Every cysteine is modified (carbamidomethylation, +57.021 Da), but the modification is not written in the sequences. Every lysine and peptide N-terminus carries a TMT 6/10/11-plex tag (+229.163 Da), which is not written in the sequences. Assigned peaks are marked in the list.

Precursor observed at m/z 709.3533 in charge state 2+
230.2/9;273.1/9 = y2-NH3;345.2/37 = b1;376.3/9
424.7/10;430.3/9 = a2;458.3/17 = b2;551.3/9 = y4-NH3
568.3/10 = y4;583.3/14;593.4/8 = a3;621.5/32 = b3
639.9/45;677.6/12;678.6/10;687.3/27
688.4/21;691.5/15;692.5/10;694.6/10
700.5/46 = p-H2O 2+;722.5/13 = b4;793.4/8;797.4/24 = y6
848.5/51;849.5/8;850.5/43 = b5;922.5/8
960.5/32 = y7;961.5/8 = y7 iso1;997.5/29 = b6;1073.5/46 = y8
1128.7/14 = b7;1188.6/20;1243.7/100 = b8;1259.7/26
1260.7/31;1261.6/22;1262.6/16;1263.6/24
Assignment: DLYTQFMDR
Match confidence: confident, 99%
Modifications: only the fixed ones
Molecular formula: C60[13C]4H97N14[15N]O19S
Theoretical neutral mass: 1416.6910 Da
Explained intensity: 54%
Backbone bonds with an ion: 8 of 8
From protein: Helicase ARIP4 (RAD54L2, Q9Y4B4)
Residues: 589-597

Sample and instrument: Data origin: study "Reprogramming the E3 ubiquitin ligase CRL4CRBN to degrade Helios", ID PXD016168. The sample was obtained from Homo sapiens. The sample: run type: fraction series; strain: Jurkat; material: cells; health: T-cell acute lymphoblastic leukemia cell line; time: 4 hours; tmt channels: vehicle (DMSO) x3, ALV1 1 µM, ALV2 1 µM; fraction: 10. Digestion enzyme: trypsin. Note that the data were acquired on Orbitrap Fusion Lumos with CID fragmentation. MS2 resolution: low (0.5 m/z tolerance).